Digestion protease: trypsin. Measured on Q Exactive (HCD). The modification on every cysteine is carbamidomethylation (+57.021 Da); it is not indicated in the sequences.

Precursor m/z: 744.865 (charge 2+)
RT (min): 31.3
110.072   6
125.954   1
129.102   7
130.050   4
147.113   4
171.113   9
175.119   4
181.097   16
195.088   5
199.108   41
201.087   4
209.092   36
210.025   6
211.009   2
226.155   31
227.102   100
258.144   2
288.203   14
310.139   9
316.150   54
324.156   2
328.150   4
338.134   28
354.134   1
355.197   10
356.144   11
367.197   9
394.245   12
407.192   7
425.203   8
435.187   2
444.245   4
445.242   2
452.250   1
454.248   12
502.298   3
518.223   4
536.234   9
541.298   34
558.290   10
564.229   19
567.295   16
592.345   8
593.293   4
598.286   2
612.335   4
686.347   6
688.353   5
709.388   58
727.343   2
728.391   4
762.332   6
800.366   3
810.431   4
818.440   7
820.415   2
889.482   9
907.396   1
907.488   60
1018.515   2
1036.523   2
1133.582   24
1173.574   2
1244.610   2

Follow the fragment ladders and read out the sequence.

Precursor record: m/z 744.865 | charge 2+ | neutral mass 1487.715 Da.

y series, C-terminal end first, starting from the mass of water plus a proton (19.018):
y 316.150: +297.132 = a gap that this step does not resolve
y 444.245: +128.095 = K
y 541.298: +97.053 = P
y 612.335: +71.037 = A
y 709.388: +97.053 = P
y 810.431: +101.043 = T
y 907.488: +97.057 = P
y 1036.523: +129.035 = E
y 1133.582: +97.059 = P
From the last y ion to the whole peptide (MH+): 355.14 = a gap that this step does not resolve

We read the b series from the N-terminus, starting from a proton (1.007):
b2 227.102: +226.095 = maybe E + P; order not shown
b3 356.144: +129.042 = E
b 1173.574: +817.430 = a gap that this step does not resolve
MH+ less water exceeds the last b ion by 297.14, corresponding to a gap that this step does not resolve

Combined: <226.095>EPEPTPAPK<297.132>. These steps give only the mass of each gap.

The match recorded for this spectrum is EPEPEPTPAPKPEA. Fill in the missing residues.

EP weighs 226.095, for the gap of 226.095.
PEA weighs 297.132, for the gap of 297.132.
The peptide's calculated mass is 1487.714 Da.

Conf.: secure, 99%
Peak labels: y3 = 316.150 | y4 = 444.245 | y5 = 541.298 | y6 = 612.335 | y7 = 709.388 | y7++ = 355.197 | y8 = 810.431 | y9 = 907.488 | y9++ = 454.248 | y10 = 1036.523 | y11 = 1133.582 | y11++ = 567.295 | b2 = 227.102 | b3 = 356.144 | b11 = 1173.574 | y2-H2O = 201.087 | y9-H2O = 889.482 | y9-H2O++ = 445.242 | y10-H2O = 1018.515 | y11-H2O++ = 558.290 | y12-H2O = 1244.610 | b2-H2O = 209.092 | b3-H2O = 338.134 | b4-H2O = 435.187 | b5-H2O = 564.229 | b7-H2O = 762.332 | a2 = 199.108 | a3 = 328.150 | int(PK) = 226.155 | int(PEP) = 324.156 | int(PTPA) = 367.197 | int(PAPK) = 394.245 | int(PEPT) = 425.203 | int(PKPE) = 452.250 | int(PTPAPK) = 592.345 | int(PEPTPA) = 593.293